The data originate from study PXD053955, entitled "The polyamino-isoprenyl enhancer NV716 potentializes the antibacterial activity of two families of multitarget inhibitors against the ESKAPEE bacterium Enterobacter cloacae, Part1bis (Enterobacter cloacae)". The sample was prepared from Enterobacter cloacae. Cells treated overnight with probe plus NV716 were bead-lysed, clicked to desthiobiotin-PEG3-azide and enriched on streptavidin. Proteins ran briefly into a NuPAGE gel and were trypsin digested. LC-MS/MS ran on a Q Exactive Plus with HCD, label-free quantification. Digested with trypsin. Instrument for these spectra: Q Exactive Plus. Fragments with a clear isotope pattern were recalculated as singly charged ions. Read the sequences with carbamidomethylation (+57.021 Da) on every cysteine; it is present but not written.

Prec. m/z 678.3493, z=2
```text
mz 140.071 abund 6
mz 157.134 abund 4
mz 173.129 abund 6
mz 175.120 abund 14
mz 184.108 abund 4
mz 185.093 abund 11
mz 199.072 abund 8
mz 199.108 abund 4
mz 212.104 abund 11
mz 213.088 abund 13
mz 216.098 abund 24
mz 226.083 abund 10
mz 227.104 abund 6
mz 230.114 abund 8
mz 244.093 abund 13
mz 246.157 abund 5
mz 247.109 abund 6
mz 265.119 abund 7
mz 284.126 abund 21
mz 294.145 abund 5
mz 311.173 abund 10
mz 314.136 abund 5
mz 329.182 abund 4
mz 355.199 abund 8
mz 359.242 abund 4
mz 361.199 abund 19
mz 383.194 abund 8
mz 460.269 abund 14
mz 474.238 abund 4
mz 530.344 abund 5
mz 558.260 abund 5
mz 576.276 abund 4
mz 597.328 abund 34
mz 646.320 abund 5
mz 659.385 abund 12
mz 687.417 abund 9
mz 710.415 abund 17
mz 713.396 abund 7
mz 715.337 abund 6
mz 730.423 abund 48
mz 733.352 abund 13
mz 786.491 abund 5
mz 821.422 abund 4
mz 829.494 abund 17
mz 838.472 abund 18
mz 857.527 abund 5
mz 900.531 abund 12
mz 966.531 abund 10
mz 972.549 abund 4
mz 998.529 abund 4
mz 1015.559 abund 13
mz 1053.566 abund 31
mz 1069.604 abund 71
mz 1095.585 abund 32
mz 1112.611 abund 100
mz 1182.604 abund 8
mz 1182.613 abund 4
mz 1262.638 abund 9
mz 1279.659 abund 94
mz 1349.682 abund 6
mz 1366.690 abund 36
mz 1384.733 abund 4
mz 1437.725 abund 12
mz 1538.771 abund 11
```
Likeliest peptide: NEPDAVAEK[Carbamyl]LAR [90%]
Mods: carbamylation on K9
Formula: C56H94N18O21
Precursor error: -0.0 ppm
Backbone bonds with an ion: 10 of 11
Observed mass: 1354.684 Da
Order not shown by the fragments: N1-E2
Peak assignments:
y10	1112.61
y6	730.42
y10-NH3	1095.59
a2	216.10
int PDA	284.13
y7	829.49
y1	175.12
y9	1015.56
b2	244.09
y5	659.39
y8	900.53
b2-H2O	226.08
int PDAV	383.19
y6-NH3	713.40
y4	530.34
y2	246.16
y9-NH3	998.53
y3	359.24